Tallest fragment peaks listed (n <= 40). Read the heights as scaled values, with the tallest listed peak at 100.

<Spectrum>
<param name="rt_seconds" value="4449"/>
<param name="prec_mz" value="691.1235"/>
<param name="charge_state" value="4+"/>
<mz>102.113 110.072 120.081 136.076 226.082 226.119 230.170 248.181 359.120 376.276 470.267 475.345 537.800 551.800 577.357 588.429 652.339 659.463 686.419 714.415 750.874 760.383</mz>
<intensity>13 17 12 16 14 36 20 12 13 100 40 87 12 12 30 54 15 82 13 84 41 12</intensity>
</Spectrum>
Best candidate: [+229.1629]-VFTHPQYNSNTIENDIALVK[+229.1629]
How sure: highly likely
Also possible: none close
Formula: C119[13C]8H199N29[15N]2O37 | Backbone bonds with an ion: 9 of 19 | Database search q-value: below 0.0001 | From protein: chymotrypsin (ctrb.3, Q561U4) | Residues: 108-127 | Observed mass: 2760.465 Da | Stretches of unproven order: V1-T3, P5-Q6, N8-S9, N10-I16
Annotation:
y1: 376.28
y2: 475.35
y3: 588.43
y4: 659.46
b3: 577.36
b4: 714.42
b6²⁺: 470.27
b7²⁺: 551.80
b9²⁺: 652.34
b11-H2O²⁺: 750.87
a4: 686.42
internal PQ: 226.12
internal END: 359.12
imm H: 110.07
imm F: 120.08
imm Y: 136.08
whole tag: 230.17

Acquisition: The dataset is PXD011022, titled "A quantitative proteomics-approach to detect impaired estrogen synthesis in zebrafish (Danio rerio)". Species: Danio rerio. Experimental condition: material: testis; time: 21 days exposure. Cleavage enzyme: trypsin. For these measurements the instrument was Q Exactive.